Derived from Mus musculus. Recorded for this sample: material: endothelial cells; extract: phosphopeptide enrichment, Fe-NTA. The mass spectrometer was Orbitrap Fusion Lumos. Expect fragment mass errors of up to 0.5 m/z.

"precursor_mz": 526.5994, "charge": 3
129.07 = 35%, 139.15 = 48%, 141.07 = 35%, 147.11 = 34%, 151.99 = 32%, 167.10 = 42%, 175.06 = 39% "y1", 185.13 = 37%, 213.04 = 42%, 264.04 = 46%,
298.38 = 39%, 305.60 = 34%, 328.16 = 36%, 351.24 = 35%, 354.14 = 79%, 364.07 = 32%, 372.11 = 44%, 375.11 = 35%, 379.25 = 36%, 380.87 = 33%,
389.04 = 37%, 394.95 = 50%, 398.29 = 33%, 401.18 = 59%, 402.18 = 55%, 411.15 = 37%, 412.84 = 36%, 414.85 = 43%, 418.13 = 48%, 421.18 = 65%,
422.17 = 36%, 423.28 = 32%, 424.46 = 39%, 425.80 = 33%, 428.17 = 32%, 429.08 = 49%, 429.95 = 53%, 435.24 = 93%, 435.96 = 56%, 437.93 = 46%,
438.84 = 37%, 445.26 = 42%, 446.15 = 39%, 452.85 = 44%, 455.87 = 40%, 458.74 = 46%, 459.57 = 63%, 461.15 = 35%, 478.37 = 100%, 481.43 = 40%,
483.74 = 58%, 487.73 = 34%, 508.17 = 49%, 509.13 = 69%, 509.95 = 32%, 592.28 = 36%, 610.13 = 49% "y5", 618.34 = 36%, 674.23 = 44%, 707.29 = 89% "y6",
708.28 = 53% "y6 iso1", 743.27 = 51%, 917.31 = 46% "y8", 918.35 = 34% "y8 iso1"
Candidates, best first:
1. VES(+79.97)PPAPLPAHLNR | high, 99%
Mods: phosphorylation on S3
Chemical formula: C67H109N20O22P
Calculated monoisotopic mass: 1576.7763 Da
Mass error: +0.0 ppm
Explained intensity: 11%
Backbone bonds with an ion: 4 of 13
Source protein: Disintegrin and metalloproteinase domain-containing protein 19 (Adam19, O35674)
Protein positions: 802-815
Protein's organism: Mus musculus
Neutral mass: 1576.776 Da
Order taken from the database: V1-A6, P7-L8, A10-N13